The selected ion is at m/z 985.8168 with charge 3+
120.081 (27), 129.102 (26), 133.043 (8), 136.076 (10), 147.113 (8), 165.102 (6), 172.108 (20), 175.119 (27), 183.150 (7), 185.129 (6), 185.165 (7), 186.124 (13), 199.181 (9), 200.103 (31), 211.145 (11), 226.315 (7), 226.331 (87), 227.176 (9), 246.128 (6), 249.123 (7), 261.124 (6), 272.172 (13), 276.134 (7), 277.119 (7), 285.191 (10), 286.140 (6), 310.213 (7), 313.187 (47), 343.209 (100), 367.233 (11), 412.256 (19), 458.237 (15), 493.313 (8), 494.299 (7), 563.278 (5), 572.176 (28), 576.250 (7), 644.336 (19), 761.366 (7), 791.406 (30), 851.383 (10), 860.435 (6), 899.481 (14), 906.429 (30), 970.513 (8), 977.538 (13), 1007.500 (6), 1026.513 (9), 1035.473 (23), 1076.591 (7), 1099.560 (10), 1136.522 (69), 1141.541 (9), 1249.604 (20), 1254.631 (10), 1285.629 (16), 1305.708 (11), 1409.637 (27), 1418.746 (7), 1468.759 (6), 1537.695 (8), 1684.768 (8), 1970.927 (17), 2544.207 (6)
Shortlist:
1. QALVVGKPSPYMFQC(cam)ITEDFSVDPAR | 0.99
Mods: carbamidomethylation on C15
Chemical formula: C132H203N33O40S2
Error: -0.7 ppm
Bond coverage: 15 of 25
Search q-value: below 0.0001
Source protein: Chronophin (Pdxp, Q8VD52)
Protein positions: 203-228
Protein's organism: Rattus norvegicus
Identified fragments:
120.081 27 Imm-F
129.102 26 n/a
133.043 8 Imm-C(cam)
136.076 10 Imm-Y
147.113 8 n/a
165.102 6 n/a
172.108 20 y3^2
175.119 27 y1
183.150 7 n/a
185.129 6 int AL
185.165 7 n/a
186.124 13 int GK
199.181 9 n/a
200.103 31 b2
211.145 11 n/a
226.315 7 n/a
226.331 87 n/a
227.176 9 n/a
246.128 6 n/a
249.123 7 n/a
261.124 6 int PY
272.172 13 n/a
276.134 7 int FQ
277.119 7 n/a
285.191 10 a3
286.140 6 n/a
310.213 7 n/a
313.187 47 b3
343.209 100 y3
367.233 11 n/a
412.256 19 b4
458.237 15 y4
493.313 8 b5-H2O
494.299 7 b5-NH3
563.278 5 n/a
572.176 28 n/a
576.250 7 int PSPYM
644.336 19 y6
761.366 7 n/a
791.406 30 y7
851.383 10 n/a
860.435 6 n/a
899.481 14 n/a
906.429 30 y8
970.513 8 n/a
977.538 13 n/a
1007.500 6 n/a
1026.513 9 n/a
1035.473 23 y9
1076.591 7 n/a
1099.560 10 n/a
1136.522 69 y10
1141.541 9 n/a
1249.604 20 y11
1254.631 10 n/a
1285.629 16 n/a
1305.708 11 n/a
1409.637 27 y12
1418.746 7 b13
1468.759 6 n/a
1537.695 8 y13
1684.768 8 y14
1970.927 17 n/a
2544.207 6 y22

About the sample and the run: The sample was prepared from Rattus norvegicus. Experimental condition: strain: Brown Norway; material: visual cortex; treatment: orchiectomy. Proteins were digested with trypsin. Measured on Orbitrap Exploris 480.